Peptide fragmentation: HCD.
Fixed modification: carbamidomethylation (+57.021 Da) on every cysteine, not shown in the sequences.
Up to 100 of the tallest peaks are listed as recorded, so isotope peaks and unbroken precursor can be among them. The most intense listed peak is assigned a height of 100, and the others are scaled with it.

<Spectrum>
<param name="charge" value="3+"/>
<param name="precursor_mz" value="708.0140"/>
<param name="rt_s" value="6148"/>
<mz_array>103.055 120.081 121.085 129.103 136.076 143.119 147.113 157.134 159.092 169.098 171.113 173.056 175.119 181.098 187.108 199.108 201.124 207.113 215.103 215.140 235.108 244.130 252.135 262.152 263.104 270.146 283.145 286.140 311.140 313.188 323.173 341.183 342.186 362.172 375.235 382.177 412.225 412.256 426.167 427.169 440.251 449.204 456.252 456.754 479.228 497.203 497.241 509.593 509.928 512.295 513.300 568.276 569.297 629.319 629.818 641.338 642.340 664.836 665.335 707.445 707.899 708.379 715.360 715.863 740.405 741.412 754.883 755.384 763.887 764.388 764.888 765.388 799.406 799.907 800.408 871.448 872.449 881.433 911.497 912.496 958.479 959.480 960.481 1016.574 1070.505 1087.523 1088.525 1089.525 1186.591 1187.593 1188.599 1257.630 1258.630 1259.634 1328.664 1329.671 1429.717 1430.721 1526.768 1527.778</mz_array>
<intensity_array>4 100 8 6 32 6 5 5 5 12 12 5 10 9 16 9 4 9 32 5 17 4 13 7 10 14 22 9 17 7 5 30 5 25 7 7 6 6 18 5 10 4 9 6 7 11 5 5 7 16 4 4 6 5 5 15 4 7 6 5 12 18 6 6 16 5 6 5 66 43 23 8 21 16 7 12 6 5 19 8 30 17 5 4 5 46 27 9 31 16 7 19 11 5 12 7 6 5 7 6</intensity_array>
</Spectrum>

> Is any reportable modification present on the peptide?
No modification to report.

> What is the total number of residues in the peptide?
Peptide length = 19 residues.

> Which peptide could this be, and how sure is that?
  VDFYAPTAAVESMVEHLSR (0.99)

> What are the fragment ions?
[(120.081, "immonium F"), (121.085, "immonium F 13C"), (136.076, "immonium Y"), (143.119, "AV-CO internal"), (169.098, "AP internal"), (171.113, "AV internal"), (175.119, "y1"), (181.098, "PT-H2O internal"), (187.108, "a2"), (199.108, "PT internal"), (201.124, "LS internal"), (207.113, "YA-CO internal"), (215.103, "b2"), (235.108, "YA internal"), (244.130, "TAA internal"), (252.135, "APT-H2O internal"), (262.152, "y2"), (263.104, "DF internal"), (270.146, "APT internal"), (283.145, "FY-CO internal"), (311.140, "FY internal"), (341.183, "APTA internal"), (342.186, "APTA internal 13C"), (362.172, "b3"), (375.235, "y3"), (382.177, "FYA internal"), (426.167, "DFY internal"), (427.169, "DFY internal 13C"), (440.251, "PTAAV internal"), (479.228, "FYAP internal"), (497.203, "DFYA internal"), (512.295, "y4"), (513.300, "y4 13C"), (569.297, "PTAAVE internal"), (629.319, "y11^2"), (629.818, "y11^2 13C"), (641.338, "y5"), (642.340, "y5 13C"), (664.836, "y12^2"), (665.335, "y12^2 13C"), (715.360, "y13^2"), (715.863, "y13^2 13C"), (740.405, "y6"), (741.412, "y6 13C"), (754.883, "y14-H2O^2"), (755.384, "y14-H2O^2 13C"), (763.887, "y14^2"), (764.388, "y14^2 13C"), (764.888, "y14^2 13C2"), (765.388, "y14^2 13C3"), (799.406, "y15^2"), (799.907, "y15^2 13C"), (800.408, "y15^2 13C2"), (871.448, "y7"), (872.449, "y7 13C"), (958.479, "y8"), (959.480, "y8 13C"), (960.481, "y8 13C2"), (1070.505, "y9-NH3"), (1087.523, "y9"), (1088.525, "y9 13C"), (1089.525, "y9 13C2"), (1186.591, "y10"), (1187.593, "y10 13C"), (1188.599, "y10 13C2"), (1257.630, "y11"), (1258.630, "y11 13C"), (1259.634, "y11 13C2"), (1328.664, "y12"), (1329.671, "y12 13C"), (1429.717, "y13"), (1430.721, "y13 13C"), (1526.768, "y14"), (1527.778, "y14 13C")]